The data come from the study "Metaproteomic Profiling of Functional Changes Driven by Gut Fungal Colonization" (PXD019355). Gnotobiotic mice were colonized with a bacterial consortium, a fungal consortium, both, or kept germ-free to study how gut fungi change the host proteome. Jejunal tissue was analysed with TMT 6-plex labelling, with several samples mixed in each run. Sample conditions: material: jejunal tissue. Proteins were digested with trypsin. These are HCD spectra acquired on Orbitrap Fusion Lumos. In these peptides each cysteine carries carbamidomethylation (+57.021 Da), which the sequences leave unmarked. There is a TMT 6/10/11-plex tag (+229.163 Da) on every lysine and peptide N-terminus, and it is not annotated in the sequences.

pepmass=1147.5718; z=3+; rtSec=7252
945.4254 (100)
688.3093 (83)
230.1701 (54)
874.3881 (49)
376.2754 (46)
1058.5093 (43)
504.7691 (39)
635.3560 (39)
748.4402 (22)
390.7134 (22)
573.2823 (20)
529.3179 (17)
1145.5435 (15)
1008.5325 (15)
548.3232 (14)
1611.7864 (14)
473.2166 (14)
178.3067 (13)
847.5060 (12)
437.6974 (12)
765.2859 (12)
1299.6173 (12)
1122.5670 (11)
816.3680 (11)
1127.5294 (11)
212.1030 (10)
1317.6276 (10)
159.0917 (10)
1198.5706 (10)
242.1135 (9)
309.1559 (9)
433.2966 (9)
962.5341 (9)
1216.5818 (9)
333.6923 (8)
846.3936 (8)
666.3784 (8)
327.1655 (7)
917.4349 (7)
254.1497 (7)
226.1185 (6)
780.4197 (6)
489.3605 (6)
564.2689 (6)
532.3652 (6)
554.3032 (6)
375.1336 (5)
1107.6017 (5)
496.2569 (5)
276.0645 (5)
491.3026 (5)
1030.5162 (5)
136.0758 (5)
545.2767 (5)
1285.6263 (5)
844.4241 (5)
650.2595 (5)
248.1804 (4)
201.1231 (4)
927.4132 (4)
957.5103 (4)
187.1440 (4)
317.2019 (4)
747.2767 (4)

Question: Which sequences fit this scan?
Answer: NNDDWALSATLQTGLPAGTYCDVISGDK - 99%

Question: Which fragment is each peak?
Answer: 376.2754 (y1); 491.3026 (y2); 548.3232 (y3); 635.3560 (y4); 748.4402 (y5); 847.5060 (y6); 962.5341 (y7); 1122.5670 (y8); 1285.6263 (y9); 1611.7864 (y13); 573.2823 (b3); 688.3093 (b4); 874.3881 (b5); 945.4254 (b6); 1058.5093 (b7); 1145.5435 (b8); 1216.5818 (b9); 1317.6276 (b10); 927.4132 (b6-H2O); 1127.5294 (b8-H2O); 1198.5706 (b9-H2O); 1299.6173 (b10-H2O); 846.3936 (a5); 917.4349 (a6); 1030.5162 (a7); 201.1231 (LS internal); 226.1185 (PAG internal); 276.0645 (CD internal); 327.1655 (PAGT internal); 375.1336 (CDV internal); 650.2595 (PAGTYC internal); 136.0758 (Y immonium); 159.0917 (W immonium); 230.1701 (intact tag)

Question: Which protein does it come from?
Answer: Pancreatic alpha-amylase 2a5 (Amy2a5, P00688), residues 442 to 469; it is shared, with other genes numbering 2.

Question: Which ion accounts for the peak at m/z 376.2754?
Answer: Ion y1 is the peak at m/z 376.2754: the last residue (K), charge 1+.

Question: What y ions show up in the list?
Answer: y1, y2, y3, y4, y5, y6, y7, y8, y9 and y13.